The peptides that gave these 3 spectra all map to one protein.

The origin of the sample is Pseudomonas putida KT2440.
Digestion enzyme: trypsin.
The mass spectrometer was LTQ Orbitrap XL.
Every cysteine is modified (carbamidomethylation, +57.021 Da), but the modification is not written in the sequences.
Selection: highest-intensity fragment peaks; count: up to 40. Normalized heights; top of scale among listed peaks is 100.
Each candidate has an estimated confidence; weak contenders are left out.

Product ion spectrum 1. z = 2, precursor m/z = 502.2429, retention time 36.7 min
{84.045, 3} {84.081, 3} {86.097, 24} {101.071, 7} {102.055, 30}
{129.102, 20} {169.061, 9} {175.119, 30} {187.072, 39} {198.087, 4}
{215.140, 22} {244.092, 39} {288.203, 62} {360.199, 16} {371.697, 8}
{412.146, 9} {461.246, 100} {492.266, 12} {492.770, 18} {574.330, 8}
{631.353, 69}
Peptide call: EGGEGITANR (high)
Fragment matches:
* 84.045 = imm(E-H2O)
* 86.097 = imm(L/I)
* 102.055 = a1
* 169.061 = b2-H2O
* 175.119 = y1
* 187.072 = b2
* 215.140 = int. IT
* 244.092 = b3
* 360.199 = y3
* 371.697 = y7-H2O++
* 412.146 = b5-H2O
* 461.246 = y4
* 574.330 = y5
* 631.353 = y6

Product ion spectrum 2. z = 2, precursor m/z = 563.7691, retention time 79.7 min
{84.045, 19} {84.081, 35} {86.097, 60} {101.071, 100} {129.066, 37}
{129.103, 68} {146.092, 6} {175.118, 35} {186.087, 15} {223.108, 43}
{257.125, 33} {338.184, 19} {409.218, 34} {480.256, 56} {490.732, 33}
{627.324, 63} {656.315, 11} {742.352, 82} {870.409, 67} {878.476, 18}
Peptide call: AGQQDFAAYR (high)
Fragment matches:
* 84.045 = imm(Q-NH3)
* 101.071 = a2
* 129.066 = b2
* 175.118 = y1
* 186.087 = int. GQ
* 257.125 = b3
* 338.184 = y2
* 409.218 = y3
* 480.256 = y4
* 490.732 = y8-H2O++
* 627.324 = y5
* 742.352 = y6
* 870.409 = y7

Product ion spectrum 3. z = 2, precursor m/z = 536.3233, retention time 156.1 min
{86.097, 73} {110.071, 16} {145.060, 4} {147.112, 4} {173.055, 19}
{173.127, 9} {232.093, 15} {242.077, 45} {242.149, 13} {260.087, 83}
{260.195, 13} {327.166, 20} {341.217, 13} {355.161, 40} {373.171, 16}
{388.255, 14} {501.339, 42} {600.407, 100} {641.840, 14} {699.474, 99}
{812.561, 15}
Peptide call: DGSLVVLQLK (high)
Fragment matches:
* 86.097 = imm(L/I)
* 145.060 = a2
* 147.112 = y1
* 173.055 = b2
* 232.093 = a3
* 242.077 = b3-H2O
* 242.149 = int. LQ
* 260.087 = b3
* 260.195 = y2
* 341.217 = int. VLQ
* 355.161 = b4-H2O
* 373.171 = b4
* 388.255 = y3
* 501.339 = y4
* 600.407 = y5
* 699.474 = y6
* 812.561 = y7

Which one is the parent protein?
Periplasmic chaperone PpiD (PP_2304, Q88KI6).

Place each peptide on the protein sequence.
EGGEGITANR (427-436), DGSLVVLQLK (569-578), AGQQDFAAYR (602-611).

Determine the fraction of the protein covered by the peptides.
30 of the 623 residues, or 5%.